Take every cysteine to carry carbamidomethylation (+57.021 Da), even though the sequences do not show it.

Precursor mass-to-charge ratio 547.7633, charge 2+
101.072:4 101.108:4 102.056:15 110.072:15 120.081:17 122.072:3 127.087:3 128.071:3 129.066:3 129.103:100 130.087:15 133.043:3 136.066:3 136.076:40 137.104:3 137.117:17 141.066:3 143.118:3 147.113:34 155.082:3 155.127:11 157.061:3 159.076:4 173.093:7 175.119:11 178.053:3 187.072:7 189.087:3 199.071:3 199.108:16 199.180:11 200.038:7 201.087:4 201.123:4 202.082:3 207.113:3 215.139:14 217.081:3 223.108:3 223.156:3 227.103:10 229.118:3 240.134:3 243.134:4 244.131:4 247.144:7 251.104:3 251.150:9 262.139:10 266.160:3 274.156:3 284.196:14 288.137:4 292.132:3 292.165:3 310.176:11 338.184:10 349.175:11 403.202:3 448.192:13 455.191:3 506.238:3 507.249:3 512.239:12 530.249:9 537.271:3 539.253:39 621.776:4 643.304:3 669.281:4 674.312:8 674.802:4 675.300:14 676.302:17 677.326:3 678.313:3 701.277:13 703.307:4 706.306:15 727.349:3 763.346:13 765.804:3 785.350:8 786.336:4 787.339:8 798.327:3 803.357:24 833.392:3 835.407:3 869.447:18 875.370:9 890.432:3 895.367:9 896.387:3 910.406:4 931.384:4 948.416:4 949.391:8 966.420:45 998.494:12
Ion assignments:
147.113 y1 +K
262.139 y2 +N[+0.9840]
349.175 y3 +S
512.239 y4 +Y
675.300 y5 +Y
803.357 y6 +Q
966.420 y7 +Y
292.165 b2 +KY
833.392 b6
948.416 b7 +N[+0.9840]
129.103 y1-H2O
130.087 y1-NH3
244.131 y2-H2O
785.350 y6-H2O
786.336 y6-NH3
949.391 y7-NH3
274.156 b2-H2O
403.202 b3-NH3
931.384 b7-NH3
101.108 a1
539.253 p-NH3++
455.191 YQY internal
101.072 immonium Q
136.076 immonium Y
Putative peptide: KYQYYSN[+0.9840]K (prob. 99%)
Mods: deamidation on N7 | Theoretical neutral mass: 1093.5080 Da | Precursor mass error: +3.7 ppm | Explained intensity: 44% | Protein match: Phospholipase A2, membrane associated (PLA2G2A, P14555) | Protein positions: 128-135 | Order not fixed by the main ion series: none

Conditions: Taxonomy: Homo sapiens. Recorded for this sample: material: FFPE prostate tissue; extract: whole cell protein extract; method: super-SILAC spike-in, SAX fractionation, Q Exactive. Enzyme used for proteolysis: trypsin. Acquired with HCD fragmentation.